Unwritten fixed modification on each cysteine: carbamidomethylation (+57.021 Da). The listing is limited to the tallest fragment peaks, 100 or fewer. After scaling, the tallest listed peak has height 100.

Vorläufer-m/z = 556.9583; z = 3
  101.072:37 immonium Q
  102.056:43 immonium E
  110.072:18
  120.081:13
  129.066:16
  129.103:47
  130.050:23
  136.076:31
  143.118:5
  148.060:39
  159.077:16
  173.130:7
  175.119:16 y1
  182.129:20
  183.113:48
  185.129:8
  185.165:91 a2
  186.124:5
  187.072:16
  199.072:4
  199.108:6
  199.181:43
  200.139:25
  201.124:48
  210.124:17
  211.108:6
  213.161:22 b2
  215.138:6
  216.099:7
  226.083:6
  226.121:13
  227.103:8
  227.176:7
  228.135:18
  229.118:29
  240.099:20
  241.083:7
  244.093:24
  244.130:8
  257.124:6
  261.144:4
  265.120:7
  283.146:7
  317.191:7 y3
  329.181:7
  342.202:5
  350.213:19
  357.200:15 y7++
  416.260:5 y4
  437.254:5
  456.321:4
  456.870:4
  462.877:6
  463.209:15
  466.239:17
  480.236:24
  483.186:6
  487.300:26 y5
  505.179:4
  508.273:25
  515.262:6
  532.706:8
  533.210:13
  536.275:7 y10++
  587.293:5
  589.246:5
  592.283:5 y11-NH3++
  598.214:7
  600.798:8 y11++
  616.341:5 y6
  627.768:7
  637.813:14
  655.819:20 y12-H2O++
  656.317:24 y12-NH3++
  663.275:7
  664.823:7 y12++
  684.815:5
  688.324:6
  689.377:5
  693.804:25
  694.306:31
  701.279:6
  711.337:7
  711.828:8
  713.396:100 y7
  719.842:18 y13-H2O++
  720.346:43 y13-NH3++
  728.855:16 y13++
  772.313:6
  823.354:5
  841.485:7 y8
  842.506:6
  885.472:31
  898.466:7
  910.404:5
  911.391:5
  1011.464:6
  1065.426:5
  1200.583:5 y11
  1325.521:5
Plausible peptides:
#1 LVQQEDDKPEAVAAR, 99%
Molecular formula: C70H117N21O26 | Measured neutral mass: 1667.853 Da

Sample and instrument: The sample was taken from Homo sapiens. The sample: material: cultured cells; method: SILAC triplex (light, medium, heavy), Q Exactive HCD DDA; mixed cell types: embryonic stem cells, embryonic stem cell-derived MSC, bone marrow-derived MSC; extract: chromatin-bound protein fraction; fraction: 1. These are HCD spectra.